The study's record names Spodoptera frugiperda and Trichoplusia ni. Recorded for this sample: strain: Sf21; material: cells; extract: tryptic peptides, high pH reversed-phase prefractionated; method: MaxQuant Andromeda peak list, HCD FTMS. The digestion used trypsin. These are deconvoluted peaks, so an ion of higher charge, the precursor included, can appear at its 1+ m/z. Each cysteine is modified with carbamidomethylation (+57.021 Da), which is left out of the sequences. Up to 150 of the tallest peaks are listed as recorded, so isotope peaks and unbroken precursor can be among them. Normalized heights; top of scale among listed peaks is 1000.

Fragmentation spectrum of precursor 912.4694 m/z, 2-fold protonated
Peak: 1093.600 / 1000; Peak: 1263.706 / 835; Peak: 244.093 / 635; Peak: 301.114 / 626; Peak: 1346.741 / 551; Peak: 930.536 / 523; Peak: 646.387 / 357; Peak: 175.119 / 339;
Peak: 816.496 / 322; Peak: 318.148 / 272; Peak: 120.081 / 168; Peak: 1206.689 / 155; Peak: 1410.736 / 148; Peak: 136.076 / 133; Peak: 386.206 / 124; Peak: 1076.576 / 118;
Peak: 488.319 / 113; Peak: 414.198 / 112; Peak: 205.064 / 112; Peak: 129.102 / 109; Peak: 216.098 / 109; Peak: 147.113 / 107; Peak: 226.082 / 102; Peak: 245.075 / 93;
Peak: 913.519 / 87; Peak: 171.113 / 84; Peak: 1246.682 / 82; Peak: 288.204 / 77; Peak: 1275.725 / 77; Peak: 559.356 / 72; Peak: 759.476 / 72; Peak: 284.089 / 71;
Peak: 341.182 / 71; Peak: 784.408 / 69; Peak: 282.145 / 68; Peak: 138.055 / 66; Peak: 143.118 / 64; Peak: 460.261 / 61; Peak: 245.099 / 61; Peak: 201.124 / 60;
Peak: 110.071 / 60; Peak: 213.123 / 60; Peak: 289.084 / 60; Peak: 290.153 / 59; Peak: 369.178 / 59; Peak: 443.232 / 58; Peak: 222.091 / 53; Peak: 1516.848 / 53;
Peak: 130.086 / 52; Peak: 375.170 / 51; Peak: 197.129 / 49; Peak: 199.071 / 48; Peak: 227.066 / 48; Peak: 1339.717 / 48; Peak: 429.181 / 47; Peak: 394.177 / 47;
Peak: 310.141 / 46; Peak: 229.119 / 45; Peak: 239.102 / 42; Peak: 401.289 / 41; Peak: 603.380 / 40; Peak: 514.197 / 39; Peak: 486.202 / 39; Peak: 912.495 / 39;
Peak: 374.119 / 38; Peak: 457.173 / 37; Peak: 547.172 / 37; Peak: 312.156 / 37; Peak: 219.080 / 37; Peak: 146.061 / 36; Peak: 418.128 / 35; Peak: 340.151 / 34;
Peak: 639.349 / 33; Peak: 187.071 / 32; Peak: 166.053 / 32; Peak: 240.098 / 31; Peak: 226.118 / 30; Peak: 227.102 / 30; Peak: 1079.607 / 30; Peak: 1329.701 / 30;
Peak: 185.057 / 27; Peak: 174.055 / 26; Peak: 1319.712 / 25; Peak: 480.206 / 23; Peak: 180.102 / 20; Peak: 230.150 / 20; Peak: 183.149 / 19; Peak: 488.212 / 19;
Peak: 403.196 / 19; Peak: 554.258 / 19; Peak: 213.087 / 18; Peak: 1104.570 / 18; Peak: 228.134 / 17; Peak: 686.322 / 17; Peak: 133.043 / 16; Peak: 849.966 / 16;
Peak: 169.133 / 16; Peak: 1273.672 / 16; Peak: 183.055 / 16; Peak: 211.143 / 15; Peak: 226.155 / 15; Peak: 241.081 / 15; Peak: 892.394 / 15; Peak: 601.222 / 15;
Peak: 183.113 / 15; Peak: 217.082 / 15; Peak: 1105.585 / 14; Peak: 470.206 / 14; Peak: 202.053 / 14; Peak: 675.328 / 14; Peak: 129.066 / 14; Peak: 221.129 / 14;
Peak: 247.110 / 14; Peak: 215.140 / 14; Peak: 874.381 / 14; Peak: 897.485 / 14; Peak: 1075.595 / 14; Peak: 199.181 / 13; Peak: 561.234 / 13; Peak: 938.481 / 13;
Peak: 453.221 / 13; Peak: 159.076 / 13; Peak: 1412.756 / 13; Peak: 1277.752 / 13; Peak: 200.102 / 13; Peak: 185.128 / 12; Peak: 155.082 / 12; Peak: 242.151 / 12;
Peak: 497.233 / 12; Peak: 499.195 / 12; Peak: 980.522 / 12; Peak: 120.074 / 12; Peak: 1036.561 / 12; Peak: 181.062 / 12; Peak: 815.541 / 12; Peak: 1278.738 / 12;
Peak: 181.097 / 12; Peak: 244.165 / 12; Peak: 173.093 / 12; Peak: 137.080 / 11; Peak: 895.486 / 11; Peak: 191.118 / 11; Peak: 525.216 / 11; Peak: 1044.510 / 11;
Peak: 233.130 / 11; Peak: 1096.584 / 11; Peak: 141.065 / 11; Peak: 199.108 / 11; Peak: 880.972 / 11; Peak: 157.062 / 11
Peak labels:
  175.119 y1+ +R
  288.204 y2+ +L
  401.289 y3+ +L
  488.319 y4+ +S
  559.356 y5+ +A
  646.387 y6+ +S
  759.476 y7+ +I
  816.496 y8+ +G
  930.536 y9+ +N
  1093.600 y10+ +Y
  1206.689 y11+ +L
  1263.706 y12+ +G
  1410.736 y13+ +M(+15.99)
  244.093 b2+ +NE
  301.114 b3+ +G
  414.198 b4+ +I
  561.234 b5+ +M(+15.99)
  1075.595 y10-H2O+
  1076.576 y10-NH3+
  1246.682 y12-NH3+
  1346.741 y13-CH4SO+
  1516.848 y15-CH4SO+
  226.082 b2-H2O+
  227.066 b2-NH3+
  284.089 b3-NH3+
  497.233 b5-CH4SO+
  554.258 b6-CH4SO+
  216.098 a2+
  386.206 a4+
  141.065 int(SA-H2O)
  143.118 int(GI-CO)
  159.076 int(SA)
  171.113 int(GI)
  183.113 int(IS-H2O)
  187.071 int(EG)
  201.124 int(IS)
  205.064 int(M(+15.99)G)
  318.148 int(GIM(+15.99))
  375.170 int(GIM(+15.99)G)
  136.076 Y immonium
  137.080 Y immonium isotope
Best hit: NEGIM(+15.99)GLYNGISASLLR
Match probability: 99%
Close rivals: none found
Modified residues: oxidation on M5 | Formula: C78H130N22O26S | Calculated monoisotopic mass: 1822.9247 Da | Intensity explained: 69% | Cleavages seen: 15 of 16 | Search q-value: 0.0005 | Measured neutral mass: 1822.924 Da | Stretches of unproven order: N1-E2